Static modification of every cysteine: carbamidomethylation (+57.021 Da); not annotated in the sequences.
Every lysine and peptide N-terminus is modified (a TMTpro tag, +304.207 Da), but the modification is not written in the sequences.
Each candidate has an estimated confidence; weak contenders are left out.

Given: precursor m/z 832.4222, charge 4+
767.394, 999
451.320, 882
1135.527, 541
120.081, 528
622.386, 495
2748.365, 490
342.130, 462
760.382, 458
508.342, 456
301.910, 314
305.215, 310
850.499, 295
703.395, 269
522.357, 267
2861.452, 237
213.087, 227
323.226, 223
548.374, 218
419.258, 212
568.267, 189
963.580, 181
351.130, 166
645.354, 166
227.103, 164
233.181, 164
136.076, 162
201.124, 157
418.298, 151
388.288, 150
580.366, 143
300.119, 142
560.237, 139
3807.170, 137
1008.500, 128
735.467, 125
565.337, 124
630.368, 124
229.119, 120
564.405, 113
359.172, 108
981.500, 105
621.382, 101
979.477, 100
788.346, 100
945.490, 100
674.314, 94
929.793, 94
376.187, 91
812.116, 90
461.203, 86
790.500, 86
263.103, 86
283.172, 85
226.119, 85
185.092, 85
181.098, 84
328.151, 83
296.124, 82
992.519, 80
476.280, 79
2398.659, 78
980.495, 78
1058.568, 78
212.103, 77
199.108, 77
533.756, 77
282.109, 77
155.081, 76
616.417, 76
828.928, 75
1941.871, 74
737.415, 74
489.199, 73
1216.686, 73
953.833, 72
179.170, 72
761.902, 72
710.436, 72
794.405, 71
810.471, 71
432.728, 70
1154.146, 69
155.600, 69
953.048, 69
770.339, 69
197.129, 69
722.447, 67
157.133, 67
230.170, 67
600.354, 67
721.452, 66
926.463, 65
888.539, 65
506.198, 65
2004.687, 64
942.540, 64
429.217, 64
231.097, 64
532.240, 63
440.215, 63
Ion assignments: 120.081 is immonium F, 136.076 is immonium Y, 282.109 is internal SDP-18, 300.119 is internal SDP, 305.215 is whole tag, 342.130 is internal PED, 376.187 is internal IDF, 418.298 is b1, 451.320 is y1, 489.199 is internal PEDF, 508.342 is y2, 560.237 is internal PEDFA, 565.337 is b2, 622.386 is y3, 703.395 is b4-64, 735.467 is y4, 761.902 is y11^2, 767.394 is b4, 850.499 is y5, 963.580 is y6, 979.477 is b6, 1135.527 is b8-18
Peptide: LM(ox)SDPDSSIIDFYPEDFAIDLNGK
Match confidence: fairly high
Mods: oxidation on M2 | Formula: C137[13C]14H230N28[15N]4O49S | Backbone bonds with an ion: 11 of 23 | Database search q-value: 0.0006 | Precursor neutral mass: 3325.660 Da

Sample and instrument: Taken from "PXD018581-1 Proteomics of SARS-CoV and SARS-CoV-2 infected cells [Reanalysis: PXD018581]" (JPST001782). Recorded for this sample: organism: Homo sapiens; strain: H1299; material: cells. Digestion enzyme: trypsin. Note that the instrument was Q Exactive HF-X.